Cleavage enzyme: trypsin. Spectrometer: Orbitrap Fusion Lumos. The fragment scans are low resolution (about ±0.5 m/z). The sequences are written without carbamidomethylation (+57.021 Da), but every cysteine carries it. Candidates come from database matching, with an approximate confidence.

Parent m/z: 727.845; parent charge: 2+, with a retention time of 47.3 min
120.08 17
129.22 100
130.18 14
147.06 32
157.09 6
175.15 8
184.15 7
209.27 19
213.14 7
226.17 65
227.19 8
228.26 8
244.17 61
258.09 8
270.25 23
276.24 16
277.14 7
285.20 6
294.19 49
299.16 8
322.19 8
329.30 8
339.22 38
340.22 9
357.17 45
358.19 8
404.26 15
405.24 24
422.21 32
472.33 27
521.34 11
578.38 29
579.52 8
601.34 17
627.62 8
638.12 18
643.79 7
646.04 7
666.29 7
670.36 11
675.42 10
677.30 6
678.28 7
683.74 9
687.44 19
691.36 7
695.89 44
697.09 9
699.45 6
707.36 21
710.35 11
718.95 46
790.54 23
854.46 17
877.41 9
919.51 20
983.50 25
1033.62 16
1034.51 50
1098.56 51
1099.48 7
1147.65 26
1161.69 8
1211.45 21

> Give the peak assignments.
147.06 y1, 294.19 y2, 422.21 y3, 521.34 y4, 578.38 y5, 707.36 y6, 854.46 y7, 983.50 y8, 1098.56 y9, 1211.45 y10, 670.36 y11^2, 244.17 b2, 357.17 b3, 472.33 b4, 601.34 b5, 877.41 b7, 1161.69 b10, 129.22 y1-H2O, 276.24 y2-H2O, 404.26 y3-H2O, 405.24 y3-NH3, 226.17 b2-H2O, 339.22 b3-H2O, 329.30 a3, 718.95 prec-H2O^2, 120.08 F immonium, 358.19 b3 13C, 579.52 y5 13C, 1099.48 y9 13C

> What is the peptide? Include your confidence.
#1 DKLDEM(ox)EGVQFK	99%

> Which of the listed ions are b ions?
b2, b3, b4, b5, b7 and b10.

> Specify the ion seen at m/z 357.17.
m/z 357.17 is due to b3, that is, the first 3 residues (DKL), charge 1+.

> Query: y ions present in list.
y1, y2, y3, y4, y5, y6, y7, y8, y9, y10 and y11.